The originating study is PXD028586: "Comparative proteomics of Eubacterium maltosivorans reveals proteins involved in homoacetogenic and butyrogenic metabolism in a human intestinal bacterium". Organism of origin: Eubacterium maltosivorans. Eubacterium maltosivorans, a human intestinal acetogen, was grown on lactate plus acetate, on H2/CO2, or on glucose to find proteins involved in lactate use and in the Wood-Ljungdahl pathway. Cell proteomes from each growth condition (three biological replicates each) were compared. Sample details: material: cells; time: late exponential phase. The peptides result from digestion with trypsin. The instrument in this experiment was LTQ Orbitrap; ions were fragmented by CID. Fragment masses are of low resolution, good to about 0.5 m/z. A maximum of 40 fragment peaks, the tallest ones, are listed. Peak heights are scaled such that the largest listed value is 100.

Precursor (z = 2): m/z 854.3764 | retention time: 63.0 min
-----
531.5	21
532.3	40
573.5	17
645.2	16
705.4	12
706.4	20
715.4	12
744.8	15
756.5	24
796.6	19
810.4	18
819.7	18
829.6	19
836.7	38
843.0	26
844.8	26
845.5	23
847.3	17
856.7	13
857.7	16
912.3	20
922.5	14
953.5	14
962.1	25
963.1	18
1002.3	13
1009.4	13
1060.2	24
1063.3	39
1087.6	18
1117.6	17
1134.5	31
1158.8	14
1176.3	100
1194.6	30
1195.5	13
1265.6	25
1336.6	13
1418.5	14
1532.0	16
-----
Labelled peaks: 847.3 y7 | 962.1 y8 +D | 1063.3 y9 +T | 1194.6 y10 +M | 1265.6 y11 +A | 645.2 b6 | 1176.3 b11 | 1418.5 b13 +IE | 532.3 y4 or y9(2+) | 845.5 p-H2O(2+) | 963.1 y8 13C | 1195.5 y10 13C
What it could be:
1. AELEAMTDEGEIEDR (prob. 99%)
Precursor error: +4.5 ppm
Protein's organism: Eubacterium maltosivorans
Observed mass: 1706.738 Da